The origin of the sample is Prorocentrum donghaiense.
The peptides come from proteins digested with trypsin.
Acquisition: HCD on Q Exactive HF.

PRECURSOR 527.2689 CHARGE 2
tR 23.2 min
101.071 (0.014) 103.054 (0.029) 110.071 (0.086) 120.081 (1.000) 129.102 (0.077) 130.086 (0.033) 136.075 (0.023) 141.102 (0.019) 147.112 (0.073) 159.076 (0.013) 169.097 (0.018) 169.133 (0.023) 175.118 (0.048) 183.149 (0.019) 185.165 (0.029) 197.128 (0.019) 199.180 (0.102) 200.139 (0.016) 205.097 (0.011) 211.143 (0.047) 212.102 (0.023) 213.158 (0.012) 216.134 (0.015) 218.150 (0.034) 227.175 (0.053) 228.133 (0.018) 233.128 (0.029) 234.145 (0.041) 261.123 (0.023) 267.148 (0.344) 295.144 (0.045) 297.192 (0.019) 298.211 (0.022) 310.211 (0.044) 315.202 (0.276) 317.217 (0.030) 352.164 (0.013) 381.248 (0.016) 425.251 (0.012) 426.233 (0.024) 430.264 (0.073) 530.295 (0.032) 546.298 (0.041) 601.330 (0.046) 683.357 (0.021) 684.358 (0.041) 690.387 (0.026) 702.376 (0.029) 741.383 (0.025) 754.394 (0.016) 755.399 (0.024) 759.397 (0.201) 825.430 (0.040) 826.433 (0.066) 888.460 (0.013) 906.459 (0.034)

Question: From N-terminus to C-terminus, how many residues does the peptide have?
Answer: Residue count: 10.

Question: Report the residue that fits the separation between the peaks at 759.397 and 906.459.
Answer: The match is phenylalanine (F): gap 147.062, residue mass 147.068.

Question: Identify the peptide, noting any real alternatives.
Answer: FFGTASQPAK (0.90)

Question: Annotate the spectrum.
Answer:
| m/z | ion |
|---|---|
| 101.07 | immonium Q |
| 120.08 | immonium F |
| 129.10 | y(1)-H2O |
| 130.09 | y(1)-NH3 |
| 141.10 | int PA-CO |
| 147.11 | y(1) |
| 159.08 | int GT |
| 169.10 | int PA |
| 200.14 | y(2)-H2O |
| 205.10 | int FG |
| 218.15 | y(2) |
| 267.15 | a(2) |
| 295.14 | b(2) |
| 297.19 | y(3)-H2O |
| 315.20 | y(3) |
| 352.16 | b(3) |
| 425.25 | y(4)-H2O |
| 426.23 | y(4)-NH3 |
| 530.30 | y(5) |
| 601.33 | y(6) |
| 702.38 | y(7) |
| 741.38 | y(8)-H2O |
| 759.40 | y(8) |
| 888.46 | y(9)-H2O |
| 906.46 | y(9) |

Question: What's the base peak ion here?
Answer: Assignment for m/z 120.081: immonium F, i.e. the immonium ion of phenylalanine.